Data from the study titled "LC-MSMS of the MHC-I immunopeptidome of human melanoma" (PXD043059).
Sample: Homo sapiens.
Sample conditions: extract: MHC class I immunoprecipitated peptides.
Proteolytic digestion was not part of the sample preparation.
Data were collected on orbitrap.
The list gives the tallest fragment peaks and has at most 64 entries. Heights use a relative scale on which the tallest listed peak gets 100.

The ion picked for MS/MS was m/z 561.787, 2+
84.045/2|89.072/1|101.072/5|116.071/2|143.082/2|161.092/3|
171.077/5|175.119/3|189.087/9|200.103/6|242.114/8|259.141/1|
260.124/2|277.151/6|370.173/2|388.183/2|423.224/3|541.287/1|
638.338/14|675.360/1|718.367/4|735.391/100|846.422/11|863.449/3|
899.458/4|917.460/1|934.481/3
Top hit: STAQPPTQHR (prob. 99%)
Mods: none; Theoretical neutral mass: 1121.5578 Da; Bonds covered: 6 of 9; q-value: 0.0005; Precursor neutral mass: 1121.559 Da; Residues the ladder does not order: S1-T2, T7-H9
Assignments:
imm Q-NH3	84.045
imm Q	101.072
a2	161.092
b2-H2O	171.077
y1	175.119
b2	189.087
internal AQ	200.103
b3-H2O	242.114
b3	260.124
b4-H2O	370.173
b4	388.183
y7-H2O^2+	423.224
y4	541.287
y5	638.338
y6-NH3	718.367
y6	735.391
y7-NH3	846.422
y7	863.449
y8-NH3	917.460
y8	934.481